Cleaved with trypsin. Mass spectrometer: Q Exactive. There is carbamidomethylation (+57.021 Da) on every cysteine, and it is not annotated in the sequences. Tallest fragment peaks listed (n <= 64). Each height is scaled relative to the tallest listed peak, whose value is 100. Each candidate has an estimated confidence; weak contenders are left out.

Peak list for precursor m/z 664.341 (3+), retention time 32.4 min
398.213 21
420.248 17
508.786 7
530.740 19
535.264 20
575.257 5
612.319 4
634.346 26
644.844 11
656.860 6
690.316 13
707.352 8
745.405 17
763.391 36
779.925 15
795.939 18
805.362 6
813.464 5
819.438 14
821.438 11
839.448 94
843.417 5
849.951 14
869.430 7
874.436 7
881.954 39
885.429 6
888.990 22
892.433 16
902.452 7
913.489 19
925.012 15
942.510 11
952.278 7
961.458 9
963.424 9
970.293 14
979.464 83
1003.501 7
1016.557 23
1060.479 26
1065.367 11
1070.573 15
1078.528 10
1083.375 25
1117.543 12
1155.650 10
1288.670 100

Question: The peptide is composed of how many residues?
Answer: 19 residues long.

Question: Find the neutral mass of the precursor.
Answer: Using (m/z − 1.00728) × 3, the mass is 1990.001 Da.

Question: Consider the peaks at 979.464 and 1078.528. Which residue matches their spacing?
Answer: That is a gap of 99.064, so it matches valine (V) (residue mass 99.068).

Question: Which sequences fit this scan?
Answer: {"DLGM(ox)AAKPLVSEEVDSSVK": 0.99}

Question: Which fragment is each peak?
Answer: y4 = 420.248 | b6 = 575.257 | y6 = 634.346 | y12^2 = 644.844 | y7 = 763.391 | y15^2 = 779.925 | y17-CH4SO^2 = 849.951 | y17^2 = 881.954 | y8 = 892.433 | b9 = 913.489 | y9-H2O = 961.458 | y9 = 979.464 | y10 = 1078.528 | y12 = 1288.670

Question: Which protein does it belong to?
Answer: Translation initiation factor IF-2, chloroplastic (At1g17220, Q9SHI1), residues 291 to 309 (shared; other genes: 1).